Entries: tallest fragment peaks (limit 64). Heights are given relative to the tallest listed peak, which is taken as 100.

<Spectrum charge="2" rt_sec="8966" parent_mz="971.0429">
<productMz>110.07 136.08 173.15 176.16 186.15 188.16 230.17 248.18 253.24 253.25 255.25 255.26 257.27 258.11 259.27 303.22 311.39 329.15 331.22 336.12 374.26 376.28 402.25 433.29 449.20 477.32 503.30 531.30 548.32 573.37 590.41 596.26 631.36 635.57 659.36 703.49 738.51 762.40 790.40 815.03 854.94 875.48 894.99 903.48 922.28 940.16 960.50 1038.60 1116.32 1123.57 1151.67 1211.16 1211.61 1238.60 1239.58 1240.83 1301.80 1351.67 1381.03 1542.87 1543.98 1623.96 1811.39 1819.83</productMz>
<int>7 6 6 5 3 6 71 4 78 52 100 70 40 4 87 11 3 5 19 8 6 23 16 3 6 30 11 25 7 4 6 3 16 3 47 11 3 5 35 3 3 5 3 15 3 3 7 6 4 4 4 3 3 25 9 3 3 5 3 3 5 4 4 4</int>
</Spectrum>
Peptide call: (+229.16)-TAEQMLGYDLITK(+229.16) - almost certain
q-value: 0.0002
From protein: Succinate--CoA ligase [ADP-forming] subunit beta, mitochondrial (MGAL_10B061959, A0A8B6DSZ3)
Organism: Mytilus galloprovincialis
Neutral mass: 1940.071 Da
What each peak is: intact tag 230.17; b4 659.36; b5 790.40; y2 477.32; b9 1238.60; b3 531.30; y1 376.28; b1 331.22; b2 402.25; a4 631.36; b6 903.48; a3 503.30; a1 303.22; y4 703.49; int(GYD) 336.12; b7 960.50; a2 374.26; int(LGYD) 449.20; y3 590.41; imm Y 136.08; y7 1038.60; a5 762.40; int(AEQ) 329.15; a6 875.48; b10 1351.67; b8 1123.57; y3-NH3 573.37

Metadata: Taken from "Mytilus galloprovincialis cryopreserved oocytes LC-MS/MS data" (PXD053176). The biological source of the sample is Mytilus galloprovincialis. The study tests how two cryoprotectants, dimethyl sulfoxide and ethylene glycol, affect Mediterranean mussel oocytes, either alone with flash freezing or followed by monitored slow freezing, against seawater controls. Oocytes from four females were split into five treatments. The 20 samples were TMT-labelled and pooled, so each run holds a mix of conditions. Recorded for this sample: material: oocytes; multiplexed conditions: seawater control, DMSO 1.5 M, ethylene glycol 1.5 M, each cryoprotectant with flash freezing or monitored slow freezing; fraction: 5. For digestion, trypsin was used. The mass spectrometer used for acquisition was LTQ Orbitrap Elite.